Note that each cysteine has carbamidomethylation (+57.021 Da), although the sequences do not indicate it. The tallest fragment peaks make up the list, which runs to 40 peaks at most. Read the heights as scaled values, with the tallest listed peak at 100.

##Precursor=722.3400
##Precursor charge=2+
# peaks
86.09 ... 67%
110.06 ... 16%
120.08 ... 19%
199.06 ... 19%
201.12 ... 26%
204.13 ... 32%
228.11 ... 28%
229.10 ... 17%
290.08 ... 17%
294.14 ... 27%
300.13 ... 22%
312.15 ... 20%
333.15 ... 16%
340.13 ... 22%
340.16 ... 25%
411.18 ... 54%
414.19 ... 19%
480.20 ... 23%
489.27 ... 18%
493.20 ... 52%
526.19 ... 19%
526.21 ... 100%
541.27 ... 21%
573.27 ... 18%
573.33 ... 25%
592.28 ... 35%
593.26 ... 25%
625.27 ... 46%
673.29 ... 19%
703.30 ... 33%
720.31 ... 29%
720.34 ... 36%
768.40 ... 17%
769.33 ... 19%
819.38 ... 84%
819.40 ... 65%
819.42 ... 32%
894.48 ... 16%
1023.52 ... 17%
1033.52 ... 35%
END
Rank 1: (-17.03)-QDLADVVQVCEGK 90%
Mods: cyclisation to pyroglutamate on the N-terminus
Precursor mass error: -3.9 ppm
Backbone bonds with an ion: 5 of 12
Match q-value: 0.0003
Source protein: Cytoplasmic dynein 1 heavy chain 1 (DYNC1H1, Q14204)
Protein positions: 4429-4441
Species: Homo sapiens
Stretches of unproven order: Q1-A4, V9-K13
Annotation: 526.21: b5 | 819.40: y7 | 625.27: b6 | 720.34: y6 | 592.28: y5 | 1033.52: y9 | 703.30: y6-NH3 | 312.15: a3

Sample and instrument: The biological material was derived from Homo sapiens. Sample details: strain: induced pluripotent stem cell line 606A1, passage 46; material: cell lysate. Digested with trypsin. Measured on TripleTOF 5600.